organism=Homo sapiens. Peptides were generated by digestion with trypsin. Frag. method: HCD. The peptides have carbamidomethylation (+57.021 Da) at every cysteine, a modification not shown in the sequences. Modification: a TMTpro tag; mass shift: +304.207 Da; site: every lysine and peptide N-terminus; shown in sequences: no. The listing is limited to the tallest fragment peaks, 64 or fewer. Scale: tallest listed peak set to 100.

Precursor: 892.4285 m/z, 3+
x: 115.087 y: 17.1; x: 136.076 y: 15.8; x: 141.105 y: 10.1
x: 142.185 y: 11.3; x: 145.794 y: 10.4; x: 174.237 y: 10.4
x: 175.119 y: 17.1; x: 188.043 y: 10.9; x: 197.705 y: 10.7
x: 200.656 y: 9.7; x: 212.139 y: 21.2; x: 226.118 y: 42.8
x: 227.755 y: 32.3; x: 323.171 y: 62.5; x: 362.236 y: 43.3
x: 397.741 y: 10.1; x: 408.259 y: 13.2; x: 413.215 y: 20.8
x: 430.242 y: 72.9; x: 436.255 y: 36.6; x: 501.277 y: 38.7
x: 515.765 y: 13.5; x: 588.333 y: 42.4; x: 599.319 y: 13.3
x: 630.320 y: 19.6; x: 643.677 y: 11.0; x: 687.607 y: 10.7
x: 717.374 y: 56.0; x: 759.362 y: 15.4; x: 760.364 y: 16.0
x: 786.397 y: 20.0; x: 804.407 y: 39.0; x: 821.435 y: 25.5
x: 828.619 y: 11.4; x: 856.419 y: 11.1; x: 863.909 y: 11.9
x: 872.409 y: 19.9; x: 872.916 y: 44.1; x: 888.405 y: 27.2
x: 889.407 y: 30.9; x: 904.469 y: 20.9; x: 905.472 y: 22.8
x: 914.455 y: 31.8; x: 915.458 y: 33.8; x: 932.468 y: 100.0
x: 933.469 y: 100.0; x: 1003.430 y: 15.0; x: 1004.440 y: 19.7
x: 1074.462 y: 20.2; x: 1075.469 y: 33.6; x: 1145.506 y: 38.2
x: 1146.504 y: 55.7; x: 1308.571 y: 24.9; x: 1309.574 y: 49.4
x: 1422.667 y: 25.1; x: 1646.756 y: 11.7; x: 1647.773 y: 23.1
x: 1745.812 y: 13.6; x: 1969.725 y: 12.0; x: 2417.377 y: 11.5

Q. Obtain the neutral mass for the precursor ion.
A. The calculation (m/z − 1.00728) × 3 returns 2674.264 Da.

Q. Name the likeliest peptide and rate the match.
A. GPEESQPPQLYAADEEEAPGTR
P(correct): 0.99

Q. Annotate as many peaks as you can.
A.
ion	m/z
imm Y	136.08
y1	175.12
int QP	226.12
int QPP	323.17
b1	362.24
y4-NH3	413.22
y4	430.24
int PPQL	436.26
y5	501.28
b3	588.33
int PPQLY	599.32
y6	630.32
b4	717.37
y7	759.36
b5-H2O	786.40
b5	804.41
y16-NH3 2+	863.91
y16 2+	872.41
y8	888.41
y8 M+1	889.41
a6	904.47
a6 M+1	905.47
b6-H2O	914.46
b6-H2O M+1	915.46
b6	932.47
b6 M+1	933.47
y9	1003.43
y10	1074.46
y11	1145.51
y12	1308.57
y15	1646.76
y15 M+1	1647.77

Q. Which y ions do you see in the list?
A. y1, y4, y5, y6, y7, y8, y9, y10, y11, y12, y15 and y16.

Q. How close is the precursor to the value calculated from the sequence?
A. We calculate m/z 892.4300, so the error is -1.7 ppm.

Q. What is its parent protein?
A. Exosome complex component MTR3 (EXOSC6, Q5RKV6), residues 10 to 31.